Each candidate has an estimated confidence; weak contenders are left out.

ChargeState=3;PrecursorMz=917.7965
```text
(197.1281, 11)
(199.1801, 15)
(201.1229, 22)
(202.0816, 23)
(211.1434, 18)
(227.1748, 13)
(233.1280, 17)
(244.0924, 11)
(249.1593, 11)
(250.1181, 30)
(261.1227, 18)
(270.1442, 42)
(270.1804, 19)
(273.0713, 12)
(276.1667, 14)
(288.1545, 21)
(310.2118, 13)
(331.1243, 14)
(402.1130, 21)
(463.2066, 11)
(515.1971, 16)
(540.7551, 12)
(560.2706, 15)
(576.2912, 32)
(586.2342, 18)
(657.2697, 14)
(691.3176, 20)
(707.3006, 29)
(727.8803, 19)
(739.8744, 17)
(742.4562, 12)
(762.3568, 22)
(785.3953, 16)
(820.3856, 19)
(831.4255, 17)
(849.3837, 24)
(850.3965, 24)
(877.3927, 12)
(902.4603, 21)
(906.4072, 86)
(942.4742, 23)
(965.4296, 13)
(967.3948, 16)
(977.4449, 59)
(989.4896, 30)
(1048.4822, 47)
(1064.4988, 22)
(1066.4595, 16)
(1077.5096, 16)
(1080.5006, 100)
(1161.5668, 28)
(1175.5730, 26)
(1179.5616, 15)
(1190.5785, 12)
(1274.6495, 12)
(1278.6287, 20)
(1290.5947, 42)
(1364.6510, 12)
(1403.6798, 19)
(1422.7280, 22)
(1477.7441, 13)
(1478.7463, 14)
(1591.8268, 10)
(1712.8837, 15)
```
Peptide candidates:
1. STVLSLDWHPNNILLAAGSADLQC[+57.0215]R (almost certain)
Monoisotopic mass: 2750.3810 Da; Backbone bonds with an ion: 14 of 24; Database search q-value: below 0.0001; Taxon: Sparus aurata; Order not shown by the fragments: S1-V3, L4-W8, P10-N12, Q23-R25
Ions assigned:
```text
(197.1281, 11) = none
(199.1801, 15) = none
(201.1229, 22) = none
(202.0816, 23) = none
(211.1434, 18) = none
(227.1748, 13) = none
(233.1280, 17) = none
(244.0924, 11) = none
(249.1593, 11) = none
(250.1181, 30) = none
(261.1227, 18) = none
(270.1442, 42) = b3-H2O
(270.1804, 19) = none
(273.0713, 12) = none
(276.1667, 14) = none
(288.1545, 21) = b3
(310.2118, 13) = none
(331.1243, 14) = GSAD internal
(402.1130, 21) = none
(463.2066, 11) = y3
(515.1971, 16) = none
(540.7551, 12) = none
(560.2706, 15) = none
(576.2912, 32) = y4
(586.2342, 18) = none
(657.2697, 14) = none
(691.3176, 20) = y5
(707.3006, 29) = none
(727.8803, 19) = none
(739.8744, 17) = none
(742.4562, 12) = none
(762.3568, 22) = y6
(785.3953, 16) = none
(820.3856, 19) = none
(831.4255, 17) = none
(849.3837, 24) = y7
(850.3965, 24) = none
(877.3927, 12) = none
(902.4603, 21) = b8
(906.4072, 86) = y8
(942.4742, 23) = none
(965.4296, 13) = none
(967.3948, 16) = none
(977.4449, 59) = y9
(989.4896, 30) = none
(1048.4822, 47) = y10
(1064.4988, 22) = none
(1066.4595, 16) = none
(1077.5096, 16) = none
(1080.5006, 100) = none
(1161.5668, 28) = y11
(1175.5730, 26) = none
(1179.5616, 15) = none
(1190.5785, 12) = none
(1274.6495, 12) = y12
(1278.6287, 20) = none
(1290.5947, 42) = none
(1364.6510, 12) = b12
(1403.6798, 19) = none
(1422.7280, 22) = none
(1477.7441, 13) = b13
(1478.7463, 14) = b13 isotope
(1591.8268, 10) = none
(1712.8837, 15) = y16
```

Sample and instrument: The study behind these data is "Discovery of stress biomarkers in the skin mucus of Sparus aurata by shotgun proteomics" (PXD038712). The sample was taken from Sparus aurata. Sample conditions: material: skin mucus; treatment: hypoxia. The sample was digested using trypsin. Acquired on Q Exactive.